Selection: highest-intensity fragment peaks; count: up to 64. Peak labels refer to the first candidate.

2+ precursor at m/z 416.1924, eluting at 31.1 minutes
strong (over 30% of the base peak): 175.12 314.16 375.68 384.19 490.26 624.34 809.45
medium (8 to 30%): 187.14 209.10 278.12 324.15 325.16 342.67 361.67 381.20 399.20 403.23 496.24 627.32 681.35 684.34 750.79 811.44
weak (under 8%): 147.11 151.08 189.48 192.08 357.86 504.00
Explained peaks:
ion	m/z
y1	175.12
y3	403.23
y4	490.26
y5	627.32
y5^2	314.16
y6	684.34
y6^2	342.67
b3-CH4SO	278.12
p-CH4SO^2	384.19
Interpretation: M(ox)GHSIDR
Confidence in the match: 99%
Modifications: oxidation on M1; Precursor error: -0.3 ppm; Matched intensity: 43%; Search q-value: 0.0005; Protein: Large ribosomal subunit protein bL9 (rplI, Q6MRP1); Position in protein: 105-111

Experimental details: Whole cell extracts or sucrose-gradient fractions digested with LysC/trypsin (iST PreOmics kit); nano-LC C18 with DMSO/formic acid gradients; data-dependent positive mode on Q Exactive (HCD) or LTQ Orbitrap Velos (CID); MaxQuant label-free quantification. Sample details: organism: Bdellovibrio bacteriovorus; material: cells; extract: whole cell extract; method: Q Exactive, HCD, 120 min gradient. Proteolysis was carried out with trypsin. Tandem mass spectra were obtained by HCD.